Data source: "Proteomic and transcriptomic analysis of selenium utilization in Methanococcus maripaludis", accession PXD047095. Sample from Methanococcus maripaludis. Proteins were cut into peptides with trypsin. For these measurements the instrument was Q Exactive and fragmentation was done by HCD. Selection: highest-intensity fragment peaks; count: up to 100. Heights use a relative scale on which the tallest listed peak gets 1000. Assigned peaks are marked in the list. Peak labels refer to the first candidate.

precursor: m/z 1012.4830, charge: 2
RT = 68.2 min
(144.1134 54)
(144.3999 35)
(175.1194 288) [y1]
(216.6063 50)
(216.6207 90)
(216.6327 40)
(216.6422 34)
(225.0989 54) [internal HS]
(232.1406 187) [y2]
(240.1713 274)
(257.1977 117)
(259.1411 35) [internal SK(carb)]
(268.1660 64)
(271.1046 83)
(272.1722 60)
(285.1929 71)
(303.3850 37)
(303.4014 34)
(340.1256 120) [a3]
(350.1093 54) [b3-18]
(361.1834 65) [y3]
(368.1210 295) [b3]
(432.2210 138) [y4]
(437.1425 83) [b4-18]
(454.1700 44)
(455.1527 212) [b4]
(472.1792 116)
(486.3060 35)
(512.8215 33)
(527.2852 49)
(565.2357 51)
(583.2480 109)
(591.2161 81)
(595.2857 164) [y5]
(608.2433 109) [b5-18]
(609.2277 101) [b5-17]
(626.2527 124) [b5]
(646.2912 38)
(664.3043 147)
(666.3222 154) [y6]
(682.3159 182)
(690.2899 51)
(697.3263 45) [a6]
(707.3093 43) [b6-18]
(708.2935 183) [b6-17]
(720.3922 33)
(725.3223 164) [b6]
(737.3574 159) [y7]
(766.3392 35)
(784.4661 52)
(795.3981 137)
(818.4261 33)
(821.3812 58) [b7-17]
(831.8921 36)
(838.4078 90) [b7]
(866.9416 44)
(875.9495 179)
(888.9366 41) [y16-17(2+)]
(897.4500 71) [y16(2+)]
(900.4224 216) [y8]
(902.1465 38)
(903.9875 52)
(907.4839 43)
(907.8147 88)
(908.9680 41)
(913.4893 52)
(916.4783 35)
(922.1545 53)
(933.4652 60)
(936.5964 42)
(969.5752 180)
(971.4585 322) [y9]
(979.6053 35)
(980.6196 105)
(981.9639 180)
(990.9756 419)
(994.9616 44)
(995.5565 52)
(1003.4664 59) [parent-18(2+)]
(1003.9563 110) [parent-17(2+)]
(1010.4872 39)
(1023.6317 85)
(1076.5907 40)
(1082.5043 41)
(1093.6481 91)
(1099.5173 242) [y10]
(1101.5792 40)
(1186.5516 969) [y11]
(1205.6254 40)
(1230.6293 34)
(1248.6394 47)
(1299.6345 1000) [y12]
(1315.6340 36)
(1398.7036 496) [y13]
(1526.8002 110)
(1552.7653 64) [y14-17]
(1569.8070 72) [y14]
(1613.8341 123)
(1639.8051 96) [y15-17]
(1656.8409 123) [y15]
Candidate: DDHSK(carb)VISQAYAAYAEGR
Match probability: 90%
Chemical formula: C86H130N26O31 | Matched intensity: 59% | Cleavages seen: 16 of 17 | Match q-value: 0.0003